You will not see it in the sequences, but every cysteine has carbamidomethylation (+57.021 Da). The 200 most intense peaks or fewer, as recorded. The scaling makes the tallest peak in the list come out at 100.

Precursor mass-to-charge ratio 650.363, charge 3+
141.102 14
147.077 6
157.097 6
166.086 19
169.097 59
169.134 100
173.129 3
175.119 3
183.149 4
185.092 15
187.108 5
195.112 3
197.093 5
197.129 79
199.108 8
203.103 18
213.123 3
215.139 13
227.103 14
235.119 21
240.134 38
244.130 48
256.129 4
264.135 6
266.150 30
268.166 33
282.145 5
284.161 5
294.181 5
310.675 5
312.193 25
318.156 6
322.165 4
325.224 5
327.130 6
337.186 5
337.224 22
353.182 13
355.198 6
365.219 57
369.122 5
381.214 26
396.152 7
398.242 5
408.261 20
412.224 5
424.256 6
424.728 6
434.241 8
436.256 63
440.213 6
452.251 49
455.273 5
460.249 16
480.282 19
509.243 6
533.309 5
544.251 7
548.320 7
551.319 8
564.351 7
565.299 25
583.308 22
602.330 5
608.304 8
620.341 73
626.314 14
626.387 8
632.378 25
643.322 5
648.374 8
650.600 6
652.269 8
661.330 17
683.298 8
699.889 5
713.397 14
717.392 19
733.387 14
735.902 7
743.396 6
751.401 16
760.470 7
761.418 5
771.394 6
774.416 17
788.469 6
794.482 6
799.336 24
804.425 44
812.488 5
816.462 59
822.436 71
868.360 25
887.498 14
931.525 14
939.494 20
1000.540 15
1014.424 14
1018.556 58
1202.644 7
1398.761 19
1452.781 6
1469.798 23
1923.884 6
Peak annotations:
* 185.092 = b3-H2O++
* 197.129 = y2-H2O
* 215.139 = y2
* 240.134 = internal-PAA
* 264.135 = internal-PSP-H2O
* 266.150 = internal-PAP
* 268.166 = internal-VPA
* 282.145 = internal-PSP
* 284.161 = internal-VPS
* 294.181 = y3-H2O
* 312.193 = y3
* 325.224 = internal-KPV
* 337.186 = internal-PAAP
* 355.198 = internal-EKP
* 365.219 = y4-H2O
* 381.214 = internal-PVPS
* 436.256 = internal-PVPAA
* 452.251 = internal-PSPVA
* 460.249 = b9++
* 480.282 = y5
* 533.309 = internal-PVPAAP
* 551.319 = y6
* 565.299 = b5-H2O
* 583.308 = b5
* 699.889 = b14++
* 733.387 = b7-H2O
* 751.401 = b7
* 804.425 = b8-H2O
* 816.462 = y9-H2O
* 822.436 = b8
* 931.525 = y10
* 1000.540 = b10-H2O
* 1018.556 = b10
* 1202.644 = b12
* 1398.761 = b14
* 1452.781 = b15-NH3
* 1469.798 = b15
Interpretation: EEKPVPAAPVPSPVAPAPVP (prob. 98%)
Modifications: none; Theoretical neutral mass: 1948.0670 Da; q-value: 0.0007; Protein's organism: Mus musculus; Order taken from the database: E1-V5, P6-A7, P11-S12, P13-V14, P16-A17, V19-P20

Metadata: The study identifies MHC class II peptides from Francisella tularensis presented by mouse bone marrow-derived dendritic cells infected with the LVS strain or its dsbA deletion mutant, with lipopolysaccharide-stimulated uninfected cells as controls. It also compares the proteomes of in vitro cultured LVS and LVS dsbA mutant bacteria by label-free quantitation. Undigested sample; no protease applied. Analysis was carried out on Q Exactive.